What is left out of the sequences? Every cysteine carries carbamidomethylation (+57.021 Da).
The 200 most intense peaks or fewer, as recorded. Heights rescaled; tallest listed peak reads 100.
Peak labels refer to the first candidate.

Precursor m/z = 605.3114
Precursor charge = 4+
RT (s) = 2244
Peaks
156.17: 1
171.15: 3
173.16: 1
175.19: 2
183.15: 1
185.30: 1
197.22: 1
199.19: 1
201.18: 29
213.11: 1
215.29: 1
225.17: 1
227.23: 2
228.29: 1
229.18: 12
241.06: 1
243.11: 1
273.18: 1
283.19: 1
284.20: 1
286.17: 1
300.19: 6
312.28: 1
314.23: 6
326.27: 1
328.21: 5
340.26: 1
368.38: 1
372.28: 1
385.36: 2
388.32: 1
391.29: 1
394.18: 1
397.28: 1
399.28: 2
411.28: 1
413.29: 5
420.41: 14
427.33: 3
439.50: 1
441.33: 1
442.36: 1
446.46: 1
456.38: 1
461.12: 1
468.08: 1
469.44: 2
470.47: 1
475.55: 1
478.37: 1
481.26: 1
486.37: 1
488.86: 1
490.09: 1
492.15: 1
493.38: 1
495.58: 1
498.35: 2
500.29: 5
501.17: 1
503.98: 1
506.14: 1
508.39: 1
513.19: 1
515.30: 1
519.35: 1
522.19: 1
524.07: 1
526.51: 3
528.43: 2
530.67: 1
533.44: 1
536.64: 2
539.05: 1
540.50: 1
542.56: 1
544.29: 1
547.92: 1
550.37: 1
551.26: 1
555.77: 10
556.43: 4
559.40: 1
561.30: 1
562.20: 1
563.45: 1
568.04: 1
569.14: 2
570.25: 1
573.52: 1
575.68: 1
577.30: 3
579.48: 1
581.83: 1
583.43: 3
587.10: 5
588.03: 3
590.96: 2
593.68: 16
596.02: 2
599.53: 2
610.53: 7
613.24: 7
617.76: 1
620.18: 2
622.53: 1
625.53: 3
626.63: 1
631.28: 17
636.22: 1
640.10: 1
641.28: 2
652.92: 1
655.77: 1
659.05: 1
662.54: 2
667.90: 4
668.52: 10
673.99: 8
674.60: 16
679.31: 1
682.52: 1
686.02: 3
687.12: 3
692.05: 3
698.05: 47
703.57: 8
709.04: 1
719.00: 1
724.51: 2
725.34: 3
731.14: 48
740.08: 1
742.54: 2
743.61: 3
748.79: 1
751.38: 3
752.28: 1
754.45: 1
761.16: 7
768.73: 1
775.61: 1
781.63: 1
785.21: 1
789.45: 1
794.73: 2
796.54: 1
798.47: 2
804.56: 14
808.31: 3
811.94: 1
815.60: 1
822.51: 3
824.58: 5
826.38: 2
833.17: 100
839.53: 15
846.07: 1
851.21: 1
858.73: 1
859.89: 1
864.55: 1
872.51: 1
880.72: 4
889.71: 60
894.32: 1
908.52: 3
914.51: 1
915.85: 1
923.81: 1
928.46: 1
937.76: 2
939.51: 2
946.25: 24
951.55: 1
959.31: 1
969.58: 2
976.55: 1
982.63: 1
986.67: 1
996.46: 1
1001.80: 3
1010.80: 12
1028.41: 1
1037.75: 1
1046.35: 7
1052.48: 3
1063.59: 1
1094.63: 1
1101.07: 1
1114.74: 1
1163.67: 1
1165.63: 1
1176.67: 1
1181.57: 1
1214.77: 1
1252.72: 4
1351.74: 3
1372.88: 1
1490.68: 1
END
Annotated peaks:
y15++: 833.17
y16++: 889.71
y20+++: 731.14
y19+++: 698.05
a2: 201.18
y17++: 946.25
y17+++: 631.28
y16+++: 593.68
y7: 839.53
y14++: 804.56
y7++: 420.41
y18++: 1010.80
b2: 229.18
y15+++: 555.77
y18+++: 673.99
y12++: 703.57
y13++: 761.16
y19++: 1046.35
y10++: 610.53
a3: 300.19
y4: 500.29
b3: 328.21
y11++: 667.90
y7-NH3: 822.51
b4: 399.28
y4 isotope: 501.17
Candidate sequences:
* DIVAELLGSDADRSHPELPVER	99%
Precursor mass error: -0.9 ppm
Explained intensity: 65%
Cleavages seen: 13 of 21
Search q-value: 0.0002
Measured neutral mass: 2417.216 Da
Order not shown by the fragments: D1-I2, R13-H15, P16-L18, P19-R22

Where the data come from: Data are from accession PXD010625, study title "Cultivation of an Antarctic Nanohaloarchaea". Conditions of this sample: run type: fraction series; organism: Candidatus Nanohaloarchaeum antarcticus with Halorubrum lacusprofundi (enrichment co-culture); material: cells (whole cell protein extract); extract: SDS-PAGE gel slice, in-gel trypsin digest; fraction: gel slice 95-175 kDa. Proteins were cut into peptides with trypsin. The data come from Orbitrap Fusion Lumos. Low-resolution MS/MS; allow 0.5 m/z on fragment masses.